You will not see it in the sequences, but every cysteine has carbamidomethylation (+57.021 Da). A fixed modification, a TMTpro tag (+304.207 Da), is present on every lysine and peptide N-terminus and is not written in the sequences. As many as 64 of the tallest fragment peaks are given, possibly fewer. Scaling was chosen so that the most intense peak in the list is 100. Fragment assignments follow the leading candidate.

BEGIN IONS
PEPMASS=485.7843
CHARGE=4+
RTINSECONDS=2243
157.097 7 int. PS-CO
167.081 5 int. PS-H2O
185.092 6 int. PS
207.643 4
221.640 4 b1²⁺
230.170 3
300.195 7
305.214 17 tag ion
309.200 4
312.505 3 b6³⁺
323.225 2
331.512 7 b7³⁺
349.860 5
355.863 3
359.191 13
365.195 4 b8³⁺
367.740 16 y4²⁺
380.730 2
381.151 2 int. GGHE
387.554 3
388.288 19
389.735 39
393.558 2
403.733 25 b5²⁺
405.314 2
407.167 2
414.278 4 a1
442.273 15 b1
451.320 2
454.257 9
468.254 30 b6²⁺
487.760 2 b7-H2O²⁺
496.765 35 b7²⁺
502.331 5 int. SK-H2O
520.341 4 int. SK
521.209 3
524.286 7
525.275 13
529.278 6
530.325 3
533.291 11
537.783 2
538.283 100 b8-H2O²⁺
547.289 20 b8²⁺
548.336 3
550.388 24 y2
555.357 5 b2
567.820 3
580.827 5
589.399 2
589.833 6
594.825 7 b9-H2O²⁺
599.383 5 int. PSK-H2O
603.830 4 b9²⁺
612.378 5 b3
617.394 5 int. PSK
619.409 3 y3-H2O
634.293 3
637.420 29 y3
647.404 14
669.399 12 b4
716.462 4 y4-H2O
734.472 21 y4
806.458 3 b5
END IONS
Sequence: HLGGHEGTIPSKV 99%
Mods: only the fixed ones | Elemental formula: C74[13C]14H144N20[15N]4O24 | Calculated mass: 1939.1136 Da | Error: -2.9 ppm | Share of listed intensity explained: 68% | Observed mass: 1939.108 Da | Residues the ladder does not order: K12-V13

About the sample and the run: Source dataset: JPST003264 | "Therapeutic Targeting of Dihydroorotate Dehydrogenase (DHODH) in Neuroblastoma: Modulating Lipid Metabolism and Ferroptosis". The sample was prepared from Homo sapiens. Experimental condition: strain: SK-N-BE(2)C; material: cells; medium: DMEM with 10% fetal bovine serum; mixed conditions: Regorafenib vs DMSO vehicle, DHODH shRNA knockdown vs LacZ control; fraction: fraction 7. The peptides come from proteins digested with trypsin. Acquisition: HCD on Orbitrap Fusion Lumos.